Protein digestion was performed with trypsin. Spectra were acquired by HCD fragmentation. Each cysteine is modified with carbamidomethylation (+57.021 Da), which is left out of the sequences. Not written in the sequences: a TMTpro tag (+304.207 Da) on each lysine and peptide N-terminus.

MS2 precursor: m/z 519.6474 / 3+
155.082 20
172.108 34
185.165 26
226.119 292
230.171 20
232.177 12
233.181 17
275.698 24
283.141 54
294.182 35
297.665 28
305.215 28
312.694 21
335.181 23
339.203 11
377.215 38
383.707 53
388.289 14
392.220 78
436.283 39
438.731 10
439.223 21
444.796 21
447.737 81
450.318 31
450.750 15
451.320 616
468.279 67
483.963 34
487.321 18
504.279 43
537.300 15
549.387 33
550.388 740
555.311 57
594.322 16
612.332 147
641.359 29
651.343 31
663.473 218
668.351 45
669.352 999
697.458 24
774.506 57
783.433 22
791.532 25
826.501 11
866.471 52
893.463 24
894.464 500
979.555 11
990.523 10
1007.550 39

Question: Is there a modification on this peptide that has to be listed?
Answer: No, none to report.

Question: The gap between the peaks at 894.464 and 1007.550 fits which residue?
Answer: It works out to 113.086, which fits leucine or isoleucine (L/I) (residue mass 113.084).

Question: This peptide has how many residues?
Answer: Number of residues: 9.

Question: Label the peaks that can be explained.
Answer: 669.352 b(4) | 550.388 y(2) | 451.320 y(1) | 894.464 b(6) | 226.119 internal PQ | 663.473 y(3) | 612.332 b(3) | 468.279 b(1) | 774.506 y(4)-NH3 | 555.311 b(2) | 283.141 internal GPQ | 866.471 a(6) | 1007.550 b(7) | 436.283 y(5)-NH3^2 | 651.343 b(4)-H2O | 641.359 a(4) | 305.215 tag ion | 791.532 y(4) | 275.698 y(2)^2 | 444.796 y(5)^2 | 155.082 internal GP | 594.322 b(3)-H2O | 537.300 b(2)-H2O | 339.203 internal PQI | 979.555 a(7) | 990.523 b(7)-NH3

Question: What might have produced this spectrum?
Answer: YSGGPQIVK (very strong)

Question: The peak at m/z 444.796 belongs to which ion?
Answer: m/z 444.796 is identified as y(5)^2, representing the last 5 residues (PQIVK), charge 2+.

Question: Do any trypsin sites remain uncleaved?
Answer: None present.

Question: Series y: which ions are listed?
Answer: y1, y2, y3, y4 and y5.

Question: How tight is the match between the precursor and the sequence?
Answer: Theoretical m/z 519.6479; mass error -1.0 ppm.